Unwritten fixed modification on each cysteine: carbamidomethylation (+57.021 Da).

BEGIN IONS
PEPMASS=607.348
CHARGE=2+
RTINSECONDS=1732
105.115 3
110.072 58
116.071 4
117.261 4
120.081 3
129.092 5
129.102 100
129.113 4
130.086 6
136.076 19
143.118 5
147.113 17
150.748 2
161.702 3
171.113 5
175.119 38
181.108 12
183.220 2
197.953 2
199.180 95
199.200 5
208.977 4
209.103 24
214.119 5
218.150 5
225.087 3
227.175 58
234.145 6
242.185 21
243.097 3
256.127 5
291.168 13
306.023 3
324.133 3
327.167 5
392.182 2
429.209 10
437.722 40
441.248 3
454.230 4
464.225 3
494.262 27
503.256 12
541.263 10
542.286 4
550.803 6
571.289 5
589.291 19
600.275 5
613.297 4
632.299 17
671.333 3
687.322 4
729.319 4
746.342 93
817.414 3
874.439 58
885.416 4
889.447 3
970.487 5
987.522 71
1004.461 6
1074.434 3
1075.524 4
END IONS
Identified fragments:
129.113	immonium R
175.119	y1
199.180	a2
214.119	int NV
227.175	b2
242.185	int LK
429.209	y7-NH3(2+)
437.722	y7(2+)
494.262	y8(2+)
503.256	y4
550.803	y9(2+)
632.299	y5
729.319	y6-NH3
746.342	y6
874.439	y7
970.487	y8-NH3
987.522	y8
Proposed peptide: LILKNENVDR
Match confidence: confident
PTMs: none
Formula: C52H92N16O17
Share of listed intensity explained: 57%
Cleavages seen: 7 of 9
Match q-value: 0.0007
From protein: Outer mitochondrial transmembrane helix translocase (ATAD1, Q8NBU5)
Protein's organism: Homo sapiens
Neutral mass: 1212.681 Da

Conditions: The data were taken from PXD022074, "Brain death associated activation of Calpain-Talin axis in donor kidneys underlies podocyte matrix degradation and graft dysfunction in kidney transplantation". Sample: Homo sapiens. Conditions of this sample: run type: fraction series; material: kidney cortex biopsy, pooled; fraction: gel slice 16. The peptides come from proteins digested with trypsin. The spectra were recorded on Q Exactive HF.